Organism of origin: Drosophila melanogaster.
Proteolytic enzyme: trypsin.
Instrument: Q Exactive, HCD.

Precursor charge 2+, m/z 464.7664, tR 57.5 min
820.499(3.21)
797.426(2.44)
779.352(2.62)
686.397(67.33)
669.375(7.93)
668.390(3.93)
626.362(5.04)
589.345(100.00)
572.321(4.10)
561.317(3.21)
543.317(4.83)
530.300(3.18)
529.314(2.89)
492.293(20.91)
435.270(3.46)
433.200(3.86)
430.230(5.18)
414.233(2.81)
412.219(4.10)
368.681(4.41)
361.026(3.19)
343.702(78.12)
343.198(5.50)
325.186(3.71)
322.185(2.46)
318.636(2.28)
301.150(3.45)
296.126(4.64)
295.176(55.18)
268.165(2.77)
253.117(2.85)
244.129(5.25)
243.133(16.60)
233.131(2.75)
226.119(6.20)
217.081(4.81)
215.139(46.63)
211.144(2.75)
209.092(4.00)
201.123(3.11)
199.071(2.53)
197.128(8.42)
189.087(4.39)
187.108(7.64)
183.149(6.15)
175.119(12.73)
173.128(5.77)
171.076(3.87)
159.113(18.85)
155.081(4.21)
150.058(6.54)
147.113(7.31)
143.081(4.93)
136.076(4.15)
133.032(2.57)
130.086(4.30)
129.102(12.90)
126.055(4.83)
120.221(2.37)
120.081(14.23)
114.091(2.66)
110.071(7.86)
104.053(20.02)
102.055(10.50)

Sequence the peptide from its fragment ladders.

The neutral mass calculated from the precursor m/z 464.7664 and charge 2+ is 927.518 Da.

y series, reading in from the C-terminus, initial value water plus a proton (19.018):
y1 175.119: +156.101 = R
y2 322.185: +147.066 = F
y3 435.270: +113.085 = L/I
y4 492.293: +57.023 = G
y5 589.345: +97.052 = P
y6 686.397: +97.052 = P
Step from the last y ion to MH+: 242.13 = possibly E + L/I, or K + N (order not shown)

The steps fix <242.13>PPGLFR, where a mass stands for residues that they leave open. Mass does not tell L from I, so L stands for either.

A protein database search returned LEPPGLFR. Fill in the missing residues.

LE weighs 242.127, for the gap of 242.13.
Total: 927.518 Da calculated, 927.518 Da from the precursor.

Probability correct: 99%
Fragment matches: immonium E at 102.055 | immonium F at 120.081 | int. PG at 155.081 | y(1) at 175.119 | a(2) at 215.139 | b(2) at 243.133 | int. PGL at 268.165 | y(5)++ at 295.176 | y(2) at 322.185 | y(6)++ at 343.702 | y(3) at 435.270 | y(4) at 492.293 | y(5)-NH3 at 572.321 | y(5) at 589.345 | y(6)-NH3 at 669.375 | y(6) at 686.397 | y(7)-H2O at 797.426